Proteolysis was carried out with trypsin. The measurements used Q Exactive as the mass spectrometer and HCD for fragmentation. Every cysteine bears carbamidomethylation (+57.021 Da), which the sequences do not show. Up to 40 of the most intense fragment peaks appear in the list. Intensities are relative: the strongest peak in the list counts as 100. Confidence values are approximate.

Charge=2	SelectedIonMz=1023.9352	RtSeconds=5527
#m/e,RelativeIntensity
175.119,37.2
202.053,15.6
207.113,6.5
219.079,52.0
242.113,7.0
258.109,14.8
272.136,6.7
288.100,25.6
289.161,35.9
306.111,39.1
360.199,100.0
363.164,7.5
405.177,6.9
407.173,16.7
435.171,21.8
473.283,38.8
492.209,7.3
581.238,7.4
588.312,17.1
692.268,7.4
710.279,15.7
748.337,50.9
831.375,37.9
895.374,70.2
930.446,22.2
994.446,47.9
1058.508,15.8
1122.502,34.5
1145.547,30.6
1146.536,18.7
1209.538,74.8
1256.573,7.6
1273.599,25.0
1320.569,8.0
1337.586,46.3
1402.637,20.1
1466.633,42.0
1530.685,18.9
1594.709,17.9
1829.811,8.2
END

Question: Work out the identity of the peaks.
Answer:
mz,ion
175.119,y_1 +R
289.161,y_2 +N
360.199,y_3 +A
473.283,y_4 +L
588.312,y_5 +D
748.337,y_6 +C
895.374,y_7 +M[+15.9949]
994.446,y_8 +V
1122.502,y_9 +Q
1209.538,y_10 +S
1337.586,y_11 +Q
1466.633,y_12 +E
219.079,b_2 +AM[+15.9949]
306.111,b_3 +S
581.238,b_5 +FQ
710.279,b_6 +E
272.136,y_2-NH3
831.375,y_7-CH4SO
930.446,y_8-CH4SO
1058.508,y_9-CH4SO
1273.599,y_11-CH4SO
1320.569,y_11-NH3
1402.637,y_12-CH4SO
1530.685,y_13-CH4SO
242.113,b_3-CH4SO
288.100,b_3-H2O
435.171,b_4-H2O
692.268,b_6-H2O
258.109,internal QE
363.164,internal SFQ
405.177,internal FQE
492.209,internal SFQE

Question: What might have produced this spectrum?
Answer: AM[+15.9949]SFQEQSQVM[+15.9949]CDLANR (almost certain, 99%)

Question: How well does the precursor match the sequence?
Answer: From the calculated m/z, 1023.9375, an error of -2.3 ppm follows.

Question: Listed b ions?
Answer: b2, b3, b5 and b6.